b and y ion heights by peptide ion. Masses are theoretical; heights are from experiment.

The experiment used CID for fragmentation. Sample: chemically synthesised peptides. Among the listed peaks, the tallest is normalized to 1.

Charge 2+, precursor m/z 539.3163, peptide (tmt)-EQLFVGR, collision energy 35
<peaks>
175.119[0.20] "y1"
232.140[0.07] "y2"
296.184[0.02] "y5++"
331.209[0.28] "y3"
359.213[0.48] "b1"
360.214[0.08] "y6++"
478.277[0.19] "y4"
487.271[0.35] "b2"
591.361[0.24] "y5"
600.355[0.70] "b3"
719.420[0.80] "y6"
747.424[1.00] "b4"
846.492[0.83] "b5"
903.514[0.56] "b6"
</peaks>

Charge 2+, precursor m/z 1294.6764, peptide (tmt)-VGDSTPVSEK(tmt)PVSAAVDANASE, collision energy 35
<peaks>
501.287[0.57] "b3"
588.319[0.07] "b4"
689.367[0.19] "b5"
778.440[0.01] "b11++"
827.974[0.18] "b12++"
871.490[0.14] "b13++"
885.488[0.16] "b7"
907.009[0.12] "b14++"
934.411[0.01] "y10"
942.528[0.22] "b15++"
972.520[0.07] "b8"
992.062[0.24] "b16++"
1049.575[1.00] "b17++"
1085.094[0.15] "b18++"
1101.562[0.23] "b9"
1130.532[0.16] "y12"
1142.115[0.24] "b19++"
1177.634[0.23] "b20++"
1221.150[0.28] "b21++"
1458.820[0.45] "b10"
1487.790[0.18] "y13"
1555.873[0.01] "b11"
1616.833[0.03] "y14"
1654.942[0.16] "b12"
1703.865[0.14] "y15"
1741.974[0.04] "b13"
1813.011[0.05] "b14"
1884.048[0.05] "b15"
1899.986[0.15] "y17"
1983.116[0.03] "b16"
</peaks>

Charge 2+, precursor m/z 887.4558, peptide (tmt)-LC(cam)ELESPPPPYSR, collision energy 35
<peaks>
343.254[0.12] "b1"
358.690[0.02] "y6++"
407.216[0.01] "y7++"
503.285[0.12] "b2"
522.267[0.06] "y4"
571.796[0.01] "y10++"
619.320[0.18] "y5"
632.328[0.47] "b3"
716.373[0.24] "y6"
745.412[0.34] "b4"
813.425[1.00] "y7"
874.454[0.49] "b5"
900.457[0.59] "y8"
961.486[0.80] "b6"
1029.500[0.23] "y9"
1058.539[0.13] "b7"
1142.584[0.31] "y10"
1155.592[0.08] "b8"
1252.645[0.02] "b9"
1271.627[0.09] "y11"
1431.657[0.21] "y12"
1512.761[0.02] "b11"
1599.793[0.06] "b12"
</peaks>

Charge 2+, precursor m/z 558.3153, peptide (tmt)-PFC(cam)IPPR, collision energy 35
<peaks>
175.119[0.15] "y1"
272.172[0.04] "y2"
369.224[0.31] "y3"
395.207[0.02] "y6++"
474.291[0.15] "b2"
482.309[0.13] "y4"
634.322[0.57] "b3"
642.339[0.14] "y5"
747.406[1.00] "b4"
789.408[0.13] "y6"
844.459[0.07] "b5"
941.512[0.12] "b6"
</peaks>

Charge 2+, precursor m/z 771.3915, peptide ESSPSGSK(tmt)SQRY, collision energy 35
<peaks>
338.182[0.02] "y2"
466.241[0.03] "y3"
488.199[0.01] "b5"
495.259[0.01] "b8++"
499.285[0.05] "y6++"
527.796[0.08] "y7++"
538.775[0.14] "b9++"
545.220[0.04] "b6"
553.273[0.10] "y4"
602.804[0.08] "b10++"
619.838[0.37] "y9++"
663.354[0.26] "y10++"
680.855[0.57] "b11++"
706.870[1.00] "y11++"
910.531[0.04] "y5"
989.510[0.05] "b8"
1054.584[0.03] "y7"
1076.542[0.02] "b9"
1141.616[0.03] "y8"
1204.601[0.02] "b10"
1238.669[0.08] "y9"
1325.701[0.01] "y10"
</peaks>

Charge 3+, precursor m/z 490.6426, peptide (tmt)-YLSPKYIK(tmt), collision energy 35
<peaks>
188.642[0.01] "y1++"
326.715[0.07] "y3++"
376.276[1.00] "y1"
390.763[0.01] "y4++"
393.234[0.04] "b1"
409.752[0.05] "b5++"
439.289[0.12] "y5++"
482.805[0.27] "y6++"
506.318[0.10] "b2"
539.347[0.02] "y7++"
547.826[0.16] "b7++"
593.350[0.83] "b3"
652.423[0.79] "y3"
690.402[0.02] "b4"
780.518[0.02] "y4"
818.497[0.22] "b5"
</peaks>

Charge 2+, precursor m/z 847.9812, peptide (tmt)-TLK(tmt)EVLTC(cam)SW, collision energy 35
<peaks>
292.129[0.07] "y2"
331.218[0.08] "b1"
444.302[0.08] "b2"
452.160[0.22] "y3"
515.339[0.70] "b5++"
553.208[0.09] "y4"
571.881[0.97] "b6++"
622.405[0.75] "b7++"
626.334[0.04] "y8++"
666.292[0.16] "y5"
682.876[0.13] "y9++"
702.420[1.00] "b8++"
745.936[0.96] "b9++"
765.360[0.33] "y6"
801.560[0.21] "b3"
894.403[0.03] "y7"
930.602[0.22] "b4"
1029.671[0.44] "b5"
1142.755[0.56] "b6"
1243.803[0.28] "b7"
1251.661[0.14] "y8"
1364.745[0.15] "y9"
1403.833[0.03] "b8"
1490.865[0.02] "b9"
</peaks>

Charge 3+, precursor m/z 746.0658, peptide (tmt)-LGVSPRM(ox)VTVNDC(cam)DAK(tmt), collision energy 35
<peaks>
447.313[1.00] "y2"
722.370[0.60] "y4"
757.914[0.40] "b12++"
837.397[0.20] "y5"
895.442[0.80] "b14++"
947.472[0.20] "y15++"
</peaks>